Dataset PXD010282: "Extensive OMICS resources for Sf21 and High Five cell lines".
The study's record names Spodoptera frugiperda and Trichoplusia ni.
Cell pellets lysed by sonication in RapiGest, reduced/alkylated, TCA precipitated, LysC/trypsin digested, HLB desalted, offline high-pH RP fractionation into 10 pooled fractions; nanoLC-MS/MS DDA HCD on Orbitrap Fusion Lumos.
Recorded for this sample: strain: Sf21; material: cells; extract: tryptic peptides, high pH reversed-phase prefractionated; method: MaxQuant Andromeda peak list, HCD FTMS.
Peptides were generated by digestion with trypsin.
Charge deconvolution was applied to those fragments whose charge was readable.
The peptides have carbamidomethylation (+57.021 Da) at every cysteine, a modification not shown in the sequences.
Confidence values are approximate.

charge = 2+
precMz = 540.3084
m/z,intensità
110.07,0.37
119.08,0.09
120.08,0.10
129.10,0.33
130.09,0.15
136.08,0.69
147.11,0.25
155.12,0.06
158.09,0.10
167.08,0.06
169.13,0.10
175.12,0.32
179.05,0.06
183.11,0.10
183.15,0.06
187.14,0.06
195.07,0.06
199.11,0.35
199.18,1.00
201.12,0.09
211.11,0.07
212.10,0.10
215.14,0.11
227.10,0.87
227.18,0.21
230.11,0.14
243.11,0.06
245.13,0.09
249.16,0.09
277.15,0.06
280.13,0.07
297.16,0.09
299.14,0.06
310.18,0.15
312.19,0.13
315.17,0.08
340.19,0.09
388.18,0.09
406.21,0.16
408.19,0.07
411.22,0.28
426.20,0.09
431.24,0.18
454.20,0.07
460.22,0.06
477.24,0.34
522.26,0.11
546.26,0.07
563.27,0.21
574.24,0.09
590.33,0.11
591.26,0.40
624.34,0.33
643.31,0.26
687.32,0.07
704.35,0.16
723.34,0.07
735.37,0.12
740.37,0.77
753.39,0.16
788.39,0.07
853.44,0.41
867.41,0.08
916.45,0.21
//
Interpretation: IITQGGVTYK
How sure: 99%
Formula: C49H82N12O15 | Error: -0.0 ppm | Intensity explained: 34% | Observed mass: 1078.602 Da | Residues whose order the peaks leave open: T3-Q4, G5-V7
Assigned peaks: 129.10 [y1-H2O]; 130.09 [y1-NH3]; 136.08 [Y immonium]; 147.11 [y1]; 199.18 [a2]; 227.18 [b2]; 243.11 [internal QGG]; 310.18 [y2]; 315.17 [internal GGVT]; 411.22 [y3]; 624.34 [y6]; 735.37 [y7-NH3]; 853.44 [y8]